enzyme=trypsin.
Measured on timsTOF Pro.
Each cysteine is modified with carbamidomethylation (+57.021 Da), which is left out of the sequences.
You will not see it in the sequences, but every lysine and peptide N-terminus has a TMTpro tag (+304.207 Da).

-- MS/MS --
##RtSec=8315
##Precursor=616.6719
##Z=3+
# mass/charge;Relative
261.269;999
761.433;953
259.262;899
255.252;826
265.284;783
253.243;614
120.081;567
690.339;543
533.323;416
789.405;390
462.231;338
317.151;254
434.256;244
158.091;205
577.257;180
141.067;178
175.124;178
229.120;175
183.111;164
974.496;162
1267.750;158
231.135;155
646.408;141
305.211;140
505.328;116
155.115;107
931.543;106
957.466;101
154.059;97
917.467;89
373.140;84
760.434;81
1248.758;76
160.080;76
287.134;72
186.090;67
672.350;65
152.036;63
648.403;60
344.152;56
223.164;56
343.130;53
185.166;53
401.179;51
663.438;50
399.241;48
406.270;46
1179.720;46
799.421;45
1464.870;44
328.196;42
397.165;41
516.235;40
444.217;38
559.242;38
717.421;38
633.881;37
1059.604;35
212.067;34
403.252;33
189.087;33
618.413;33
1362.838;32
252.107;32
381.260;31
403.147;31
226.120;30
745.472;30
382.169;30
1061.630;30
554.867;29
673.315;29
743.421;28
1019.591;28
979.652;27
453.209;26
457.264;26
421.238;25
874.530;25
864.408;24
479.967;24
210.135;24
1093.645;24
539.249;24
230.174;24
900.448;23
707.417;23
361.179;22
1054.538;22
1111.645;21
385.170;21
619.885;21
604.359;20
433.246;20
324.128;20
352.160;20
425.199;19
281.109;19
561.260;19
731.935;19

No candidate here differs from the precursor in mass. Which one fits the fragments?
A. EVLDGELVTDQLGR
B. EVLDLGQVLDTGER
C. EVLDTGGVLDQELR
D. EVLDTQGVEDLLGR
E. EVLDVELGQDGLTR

B. Matched b and y ions stand at 4 for A, 14 for B, 4 for C, 4 for D and 4 for E.

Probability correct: 99%
Interpreted peaks:
m/z 361.179: y3
m/z 462.231: y4
m/z 577.257: y5
m/z 690.339: y6
m/z 789.405: y7
m/z 917.467: y8
m/z 974.496: y9
m/z 434.256: b1
m/z 533.323: b2
m/z 646.408: b3
m/z 761.433: b4
m/z 874.530: b5
m/z 931.543: b6
m/z 1059.604: b7
m/z 158.091: y1-17
m/z 287.134: y2-17
m/z 344.152: y3-17
m/z 444.217: y4-18
m/z 559.242: y5-18
m/z 673.315: y6-17
m/z 900.448: y8-17
m/z 957.466: y9-17
m/z 743.421: b4-18
m/z 505.328: a2
m/z 618.413: a3
m/z 403.147: internal DTGE
m/z 305.211: whole tag